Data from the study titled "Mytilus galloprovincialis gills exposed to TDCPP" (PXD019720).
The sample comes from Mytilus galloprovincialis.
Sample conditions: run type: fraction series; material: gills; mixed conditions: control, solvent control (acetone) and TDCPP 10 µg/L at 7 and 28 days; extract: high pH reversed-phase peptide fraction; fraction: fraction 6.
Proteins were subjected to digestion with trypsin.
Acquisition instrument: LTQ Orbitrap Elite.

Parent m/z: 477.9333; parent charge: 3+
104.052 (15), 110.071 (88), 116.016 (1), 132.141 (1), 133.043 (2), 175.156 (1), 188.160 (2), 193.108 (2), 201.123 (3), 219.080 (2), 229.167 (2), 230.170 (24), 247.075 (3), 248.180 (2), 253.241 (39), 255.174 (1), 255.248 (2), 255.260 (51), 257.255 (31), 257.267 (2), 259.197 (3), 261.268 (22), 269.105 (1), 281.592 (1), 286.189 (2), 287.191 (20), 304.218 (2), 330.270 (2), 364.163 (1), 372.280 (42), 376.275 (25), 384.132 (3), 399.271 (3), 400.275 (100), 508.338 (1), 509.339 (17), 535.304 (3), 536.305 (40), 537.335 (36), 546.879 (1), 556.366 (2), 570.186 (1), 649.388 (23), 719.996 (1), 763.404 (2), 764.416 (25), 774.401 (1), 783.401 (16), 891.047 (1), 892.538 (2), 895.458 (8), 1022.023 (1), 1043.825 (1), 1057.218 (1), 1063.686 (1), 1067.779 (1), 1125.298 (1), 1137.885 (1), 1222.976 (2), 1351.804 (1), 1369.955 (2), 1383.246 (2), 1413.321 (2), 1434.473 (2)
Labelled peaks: 376.275 = y1 +K(tmt), 536.305 = y2 +C(cam), 649.388 = y3 +L, 764.416 = y4 +D, 895.458 = y5 +M, 287.191 = b1 +(tmt)-G, 400.275 = b2 +L, 537.335 = b3 +H, 783.401 = b5 +MD, 259.197 = a1, 372.280 = a2, 509.339 = a3, 219.080 = int MD-CO, 247.075 = int MD, 269.105 = int HM, 384.132 = int HMD, 104.052 = imm M, 110.071 = imm H, 133.043 = imm C(cam), 230.170 = cleaved tag
Candidate sequences:
1. (tmt)-GLHMDLC(cam)K(tmt): 99%
Modifications: a TMT 6/10/11-plex tag on the N-terminus, carbamidomethylation on C7 and a TMT 6/10/11-plex tag on K8
Calculated mass: 1430.7780 Da
Error: +0.1 ppm
Matched intensity: 70%
Residues whose order the peaks leave open: none